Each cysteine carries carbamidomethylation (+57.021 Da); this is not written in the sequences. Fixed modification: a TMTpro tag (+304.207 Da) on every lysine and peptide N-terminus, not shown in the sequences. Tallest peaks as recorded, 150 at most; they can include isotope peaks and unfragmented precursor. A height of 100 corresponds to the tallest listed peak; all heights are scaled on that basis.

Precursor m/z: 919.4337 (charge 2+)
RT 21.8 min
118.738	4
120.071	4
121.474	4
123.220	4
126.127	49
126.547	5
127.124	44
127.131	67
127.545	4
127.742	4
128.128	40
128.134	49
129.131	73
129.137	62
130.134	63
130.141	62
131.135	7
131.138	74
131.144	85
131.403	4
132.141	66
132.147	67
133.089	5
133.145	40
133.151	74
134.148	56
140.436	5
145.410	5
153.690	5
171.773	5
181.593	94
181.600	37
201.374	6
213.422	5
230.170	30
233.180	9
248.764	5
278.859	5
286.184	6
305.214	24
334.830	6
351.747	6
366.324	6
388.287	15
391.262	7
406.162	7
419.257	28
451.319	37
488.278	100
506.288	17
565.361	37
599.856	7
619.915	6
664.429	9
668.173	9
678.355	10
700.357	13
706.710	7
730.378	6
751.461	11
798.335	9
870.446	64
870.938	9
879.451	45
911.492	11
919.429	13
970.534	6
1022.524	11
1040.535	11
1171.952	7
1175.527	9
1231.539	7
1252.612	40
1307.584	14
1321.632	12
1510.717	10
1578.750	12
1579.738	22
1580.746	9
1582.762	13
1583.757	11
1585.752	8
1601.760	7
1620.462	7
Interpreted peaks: {"451.319": "y1+ +K", "565.361": "y2+ +N", "664.429": "y3+ +V", "751.461": "y4+ +S", "911.492": "y5+ +C", "1040.535": "y6+ +E", "1252.612": "y8+ +PD", "419.257": "b1+ +N", "798.335": "b4+ +S[Phospho]PD", "1022.524": "y6-H2O+", "1321.632": "y9-H3PO4+", "488.278": "b2-H3PO4+", "700.357": "b4-H3PO4+", "1175.527": "b8-H3PO4+", "391.262": "a1+", "870.446": "precursor-H3PO4++", "919.429": "precursor++", "305.214": "whole tag", "126.127": "tag reporter", "127.124": "tag reporter", "127.131": "tag reporter", "128.128": "tag reporter", "128.134": "tag reporter", "129.131": "tag reporter", "129.137": "tag reporter", "130.134": "tag reporter", "130.141": "tag reporter", "131.135": "tag reporter", "131.138": "tag reporter", "131.144": "tag reporter", "132.141": "tag reporter", "132.147": "tag reporter", "133.145": "tag reporter", "133.151": "tag reporter", "134.148": "tag reporter"}
Putative IDs:
- NS[Phospho]PDECSVNK (confidence 99%)
Mods: phosphorylation on S2 | Chemical formula: C60[13C]14H123N16[15N]4O29PS | Explained intensity: 72% | Bond coverage: 8 of 9 | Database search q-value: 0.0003 | Protein: Transcriptional regulator ERG (Erg, P81270) | Protein positions: 87-96 | Protein's organism: Mus musculus | Order not shown by the fragments: P3-D4

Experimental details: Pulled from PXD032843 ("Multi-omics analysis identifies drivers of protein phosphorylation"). Sample origin: Mus musculus. Proteins were cut into peptides with trypsin. Note that fragmentation was by HCD.